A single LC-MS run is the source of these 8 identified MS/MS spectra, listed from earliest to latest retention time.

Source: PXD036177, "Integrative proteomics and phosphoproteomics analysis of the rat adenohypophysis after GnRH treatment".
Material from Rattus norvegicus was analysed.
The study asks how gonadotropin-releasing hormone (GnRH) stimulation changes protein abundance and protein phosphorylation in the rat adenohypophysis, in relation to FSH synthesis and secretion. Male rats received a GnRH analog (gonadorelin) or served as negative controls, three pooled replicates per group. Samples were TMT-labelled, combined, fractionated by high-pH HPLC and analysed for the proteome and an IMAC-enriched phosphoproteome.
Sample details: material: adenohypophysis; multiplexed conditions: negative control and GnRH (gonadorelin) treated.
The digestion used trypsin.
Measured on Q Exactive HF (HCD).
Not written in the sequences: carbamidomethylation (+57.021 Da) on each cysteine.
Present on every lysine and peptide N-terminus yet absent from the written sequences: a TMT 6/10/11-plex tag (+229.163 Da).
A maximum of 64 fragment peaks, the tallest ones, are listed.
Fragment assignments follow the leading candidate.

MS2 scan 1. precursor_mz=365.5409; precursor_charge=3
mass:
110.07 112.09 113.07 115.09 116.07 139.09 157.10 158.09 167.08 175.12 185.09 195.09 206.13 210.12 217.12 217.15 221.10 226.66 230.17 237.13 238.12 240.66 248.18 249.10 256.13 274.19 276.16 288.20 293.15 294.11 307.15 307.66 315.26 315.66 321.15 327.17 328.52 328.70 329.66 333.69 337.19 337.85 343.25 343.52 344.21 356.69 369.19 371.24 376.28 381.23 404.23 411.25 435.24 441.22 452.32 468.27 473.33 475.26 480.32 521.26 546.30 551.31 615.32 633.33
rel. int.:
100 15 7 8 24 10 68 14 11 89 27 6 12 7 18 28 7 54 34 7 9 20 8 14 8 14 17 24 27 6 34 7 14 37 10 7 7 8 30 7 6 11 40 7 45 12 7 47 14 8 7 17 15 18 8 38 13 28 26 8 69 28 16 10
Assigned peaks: y1 = 175.12, y2 = 274.19, y3 = 411.25, y3(2+) = 206.13, y4 = 468.27, b1 = 343.25, b2 = 480.32, b2(2+) = 240.66, y1-NH3 = 158.09, y5-CH4SO = 551.31, a1 = 315.26, a2 = 452.32, parent-CH4SO(3+) = 344.21, imm(H) = 110.07, imm(R-NH3) = 112.09, whole tag = 230.17
Putative peptide: LHM(ox)GHVR (secure, 98%)

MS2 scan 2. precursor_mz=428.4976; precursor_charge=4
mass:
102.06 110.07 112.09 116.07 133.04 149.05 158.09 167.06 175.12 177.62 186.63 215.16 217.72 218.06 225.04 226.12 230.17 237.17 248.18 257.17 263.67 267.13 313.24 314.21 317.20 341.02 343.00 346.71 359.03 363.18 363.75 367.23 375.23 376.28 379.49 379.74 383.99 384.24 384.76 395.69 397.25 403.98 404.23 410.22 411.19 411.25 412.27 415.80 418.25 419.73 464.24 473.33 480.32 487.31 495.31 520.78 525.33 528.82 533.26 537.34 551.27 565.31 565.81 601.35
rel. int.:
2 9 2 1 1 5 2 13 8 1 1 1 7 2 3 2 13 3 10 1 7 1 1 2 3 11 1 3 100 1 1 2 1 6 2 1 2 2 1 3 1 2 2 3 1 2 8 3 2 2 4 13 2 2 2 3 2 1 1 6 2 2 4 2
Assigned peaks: y1 = 376.28, y2 = 473.33, y2(2+) = 237.17, y3(2+) = 415.80, y4(2+) = 480.32, y5(2+) = 537.34, b1 = 317.20, b2 = 464.24, b3 = 551.27, b3-H2O = 533.26, imm(E) = 102.06, whole tag = 230.17
Putative peptide: SM(ox)SSNEKPK (probable, 90%)

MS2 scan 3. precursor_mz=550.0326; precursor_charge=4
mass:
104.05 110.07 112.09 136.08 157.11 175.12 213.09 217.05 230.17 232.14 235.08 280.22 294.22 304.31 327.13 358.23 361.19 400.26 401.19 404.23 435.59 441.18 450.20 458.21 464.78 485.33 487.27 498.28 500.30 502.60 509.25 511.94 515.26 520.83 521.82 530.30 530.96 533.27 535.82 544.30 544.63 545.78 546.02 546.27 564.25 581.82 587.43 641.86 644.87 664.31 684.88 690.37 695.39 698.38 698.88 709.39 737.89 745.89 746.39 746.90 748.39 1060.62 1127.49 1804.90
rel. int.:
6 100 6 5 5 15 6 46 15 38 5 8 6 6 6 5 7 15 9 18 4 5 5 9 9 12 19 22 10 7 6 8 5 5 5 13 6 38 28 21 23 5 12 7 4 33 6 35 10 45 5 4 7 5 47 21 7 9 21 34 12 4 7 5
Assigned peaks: y1 = 175.12, y4 = 404.23, y5 = 533.27, y6 = 664.31, y7(2+) = 401.19, y8(2+) = 458.21, y10 = 1127.49, y10(2+) = 564.25, b1 = 587.43, b1(2+) = 294.22, b3(2+) = 400.26, b4(2+) = 464.78, b5(2+) = 500.30, b6(2+) = 535.82, b8(2+) = 641.86, b9(2+) = 698.88, b10(3+) = 511.94, y1-H2O = 157.11, y5-H2O = 515.26, b9-NH3(2+) = 690.37, parent-NH3(4+) = 545.78, internal PD = 213.09, internal PDN = 327.13, imm(M) = 104.05, imm(H) = 110.07, imm(R-NH3) = 112.09, whole tag = 230.17, parent-NH3(4+)+i = 546.02, parent-NH3(4+)+2i = 546.27
Putative peptide: KPDEAAPDNHMEGTAR (secure, 99%)

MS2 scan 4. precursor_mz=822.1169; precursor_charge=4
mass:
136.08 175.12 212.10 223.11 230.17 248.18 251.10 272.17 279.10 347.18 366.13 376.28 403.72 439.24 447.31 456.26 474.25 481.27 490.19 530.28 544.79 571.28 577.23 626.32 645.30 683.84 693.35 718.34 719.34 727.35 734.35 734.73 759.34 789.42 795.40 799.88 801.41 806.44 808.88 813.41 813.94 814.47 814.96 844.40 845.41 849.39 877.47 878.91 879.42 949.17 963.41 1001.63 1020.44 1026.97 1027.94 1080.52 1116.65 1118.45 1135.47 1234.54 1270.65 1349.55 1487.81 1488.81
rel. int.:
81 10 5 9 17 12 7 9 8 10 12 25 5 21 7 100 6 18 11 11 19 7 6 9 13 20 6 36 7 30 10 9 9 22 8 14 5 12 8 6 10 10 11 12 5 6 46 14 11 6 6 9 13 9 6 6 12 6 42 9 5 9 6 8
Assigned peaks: y1 = 175.12, y2 = 272.17, y4 = 456.26, y5 = 571.28, y6 = 734.35, y8 = 963.41, y9 = 1020.44, b2 = 481.27, b4 = 693.35, b4(2+) = 347.18, b5 = 806.44, b5(2+) = 403.72, b6 = 877.47, b6(2+) = 439.24, b8(2+) = 544.79, b9(2+) = 626.32, b10(2+) = 683.84, b11(2+) = 727.35, b12(2+) = 808.88, b13(2+) = 844.40, b16(2+) = 1026.97, b5-NH3 = 789.42, b11-H2O(2+) = 718.34, b12-H2O(2+) = 799.88, b14-H2O(2+) = 878.91, internal PN = 212.10, internal SY-CO = 223.11, internal SY = 251.10, internal YD = 279.10, internal YDS = 366.13, internal PNYD = 490.19, internal PNYDS = 577.23, imm(Y) = 136.08, whole tag = 230.17
Putative peptide: NHPDLAPNYDSYASYDVNGNDYDPSPR (probable, 90%)

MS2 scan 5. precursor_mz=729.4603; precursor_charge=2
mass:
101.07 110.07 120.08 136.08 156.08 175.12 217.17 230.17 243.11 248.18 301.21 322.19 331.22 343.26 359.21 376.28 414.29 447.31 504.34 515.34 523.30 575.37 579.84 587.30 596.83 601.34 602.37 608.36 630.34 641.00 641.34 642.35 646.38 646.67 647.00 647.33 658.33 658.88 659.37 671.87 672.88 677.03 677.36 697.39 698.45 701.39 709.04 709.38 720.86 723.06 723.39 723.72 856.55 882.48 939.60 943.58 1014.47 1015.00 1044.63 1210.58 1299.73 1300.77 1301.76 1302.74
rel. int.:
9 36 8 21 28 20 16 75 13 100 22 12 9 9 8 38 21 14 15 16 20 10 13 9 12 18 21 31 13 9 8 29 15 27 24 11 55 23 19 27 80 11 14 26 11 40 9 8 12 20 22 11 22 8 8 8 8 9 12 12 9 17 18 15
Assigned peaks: y1 = 376.28, y2 = 447.31, y3 = 504.34, y4 = 575.37, y7 = 856.55, y8 = 943.58, y9 = 1044.63, b1 = 301.21, b2 = 414.29, b3 = 515.34, b4 = 602.37, whole tag = 230.17
Putative peptide: AITSPLAAGAK (secure, 99%)

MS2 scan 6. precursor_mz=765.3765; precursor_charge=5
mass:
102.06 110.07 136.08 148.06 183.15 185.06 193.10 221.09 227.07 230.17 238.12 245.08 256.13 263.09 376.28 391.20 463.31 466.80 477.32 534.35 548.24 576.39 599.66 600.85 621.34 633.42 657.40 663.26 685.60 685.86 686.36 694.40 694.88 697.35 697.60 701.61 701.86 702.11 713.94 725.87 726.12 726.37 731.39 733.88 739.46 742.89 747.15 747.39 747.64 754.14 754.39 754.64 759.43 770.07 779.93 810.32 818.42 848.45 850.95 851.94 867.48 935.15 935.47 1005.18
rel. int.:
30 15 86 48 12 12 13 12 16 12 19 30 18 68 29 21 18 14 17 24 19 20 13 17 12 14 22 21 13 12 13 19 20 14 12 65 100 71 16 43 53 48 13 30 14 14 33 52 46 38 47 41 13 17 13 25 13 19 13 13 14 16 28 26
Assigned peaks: y1 = 148.06, y2 = 263.09, y7 = 810.32, b4(2+) = 466.80, b8(2+) = 694.40, b10(2+) = 779.93, b11(2+) = 848.45, b12(3+) = 599.66, b16(3+) = 770.07, b22(3+) = 1005.18, y2-H2O = 245.08, internal PTG-H2O = 238.12, internal PTG = 256.13, internal PTGYE = 548.24, internal PTGYED = 663.26, imm(E) = 102.06, imm(H) = 110.07, imm(Y) = 136.08, whole tag = 230.17
Putative peptide: TKPFPWGDGNHTLFHNPHM(ox)NPLPTGYEDE (probable, 90%)

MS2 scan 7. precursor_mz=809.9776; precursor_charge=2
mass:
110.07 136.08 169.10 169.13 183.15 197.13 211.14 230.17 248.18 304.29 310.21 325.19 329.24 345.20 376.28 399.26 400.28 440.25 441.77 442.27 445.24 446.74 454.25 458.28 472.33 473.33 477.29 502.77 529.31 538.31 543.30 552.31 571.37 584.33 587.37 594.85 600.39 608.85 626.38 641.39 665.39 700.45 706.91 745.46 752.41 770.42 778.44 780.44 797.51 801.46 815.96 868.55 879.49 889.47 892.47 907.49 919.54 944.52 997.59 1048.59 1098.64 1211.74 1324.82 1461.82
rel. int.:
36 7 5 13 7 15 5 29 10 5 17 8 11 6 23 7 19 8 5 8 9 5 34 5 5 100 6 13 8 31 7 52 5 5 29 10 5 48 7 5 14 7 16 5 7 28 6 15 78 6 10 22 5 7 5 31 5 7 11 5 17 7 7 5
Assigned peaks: y1 = 376.28, y6 = 919.54, y7 = 1048.59, b1 = 345.20, b2 = 458.28, b3 = 571.37, y3-H2O = 587.37, parent-NH3(2+) = 801.46, whole tag = 230.17
Putative peptide: DLIESLNQTK (probable, 90%)

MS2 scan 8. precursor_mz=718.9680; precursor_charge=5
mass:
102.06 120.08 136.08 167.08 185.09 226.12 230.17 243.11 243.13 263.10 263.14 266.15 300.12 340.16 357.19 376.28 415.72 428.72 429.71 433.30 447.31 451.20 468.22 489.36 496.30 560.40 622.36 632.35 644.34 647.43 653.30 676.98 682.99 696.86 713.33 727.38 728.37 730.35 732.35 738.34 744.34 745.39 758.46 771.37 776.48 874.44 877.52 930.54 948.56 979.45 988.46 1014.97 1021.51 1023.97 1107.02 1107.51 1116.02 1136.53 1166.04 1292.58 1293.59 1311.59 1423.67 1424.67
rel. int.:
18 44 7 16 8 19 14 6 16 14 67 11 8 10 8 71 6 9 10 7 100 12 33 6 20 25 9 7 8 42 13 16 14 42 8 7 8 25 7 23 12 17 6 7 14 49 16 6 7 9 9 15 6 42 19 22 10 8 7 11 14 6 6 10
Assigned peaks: y1 = 376.28, y2 = 447.31, y3 = 560.40, y4 = 647.43, y5 = 776.48, y6 = 877.52, y7 = 948.56, b5(2+) = 429.71, b15(2+) = 988.46, b16(2+) = 1023.97, b16(3+) = 682.99, b18(2+) = 1116.02, b18(3+) = 744.34, y5-H2O = 758.46, y7-H2O = 930.54, y10-H2O(2+) = 622.36, b15-H2O(2+) = 979.45, b16-H2O(2+) = 1014.97, b18-H2O(2+) = 1107.02, imm(E) = 102.06, whole tag = 230.17
Putative peptide: IHSMCPDCPHPVDLSAPSVLEAATESLAK (probable, 90%)